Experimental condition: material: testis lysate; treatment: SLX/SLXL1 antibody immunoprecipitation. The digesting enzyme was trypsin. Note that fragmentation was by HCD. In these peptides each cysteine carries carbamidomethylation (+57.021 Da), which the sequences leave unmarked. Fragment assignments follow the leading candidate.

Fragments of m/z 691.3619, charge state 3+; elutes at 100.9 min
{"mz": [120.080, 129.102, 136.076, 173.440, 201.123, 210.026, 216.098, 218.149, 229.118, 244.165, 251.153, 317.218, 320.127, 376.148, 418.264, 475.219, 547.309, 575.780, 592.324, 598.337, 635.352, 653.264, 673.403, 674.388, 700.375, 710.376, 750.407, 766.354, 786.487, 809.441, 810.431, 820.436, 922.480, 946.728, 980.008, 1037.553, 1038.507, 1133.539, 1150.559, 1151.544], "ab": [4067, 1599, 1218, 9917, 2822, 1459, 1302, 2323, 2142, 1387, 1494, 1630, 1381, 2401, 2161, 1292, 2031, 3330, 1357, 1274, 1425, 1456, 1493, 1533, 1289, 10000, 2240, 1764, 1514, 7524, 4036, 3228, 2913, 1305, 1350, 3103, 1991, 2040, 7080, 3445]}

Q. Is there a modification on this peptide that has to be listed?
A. No.

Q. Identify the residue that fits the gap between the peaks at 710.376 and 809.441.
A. The step is 99.065; valine (V) has residue mass 99.068 and matches it.

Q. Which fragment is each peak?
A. y2+ (218.149) | y3+ (317.218) | y4+ (418.264) | y5+ (547.309) | y6+ (710.376) | y7+ (809.441) | y9+ (1037.553) | y17++ (922.480) | y18++ (980.008) | b2+ (229.118) | b6+ (635.352) | b8+ (820.436) | b11+ (1150.559) | b11++ (575.780) | y1-H2O+ (129.102) | b11-NH3+ (1133.539) | a2+ (201.123) | int SQ (216.098) | int LH (251.153) | immonium Y (136.076)

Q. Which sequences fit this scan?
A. LDGVLHNASQDLVYETVAK
Estimated confidence: 99%

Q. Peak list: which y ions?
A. y2, y3, y4, y5, y6, y7, y9, y17 and y18.

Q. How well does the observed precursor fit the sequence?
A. That is an error of +2.5 ppm, since the calculated m/z is 691.3601.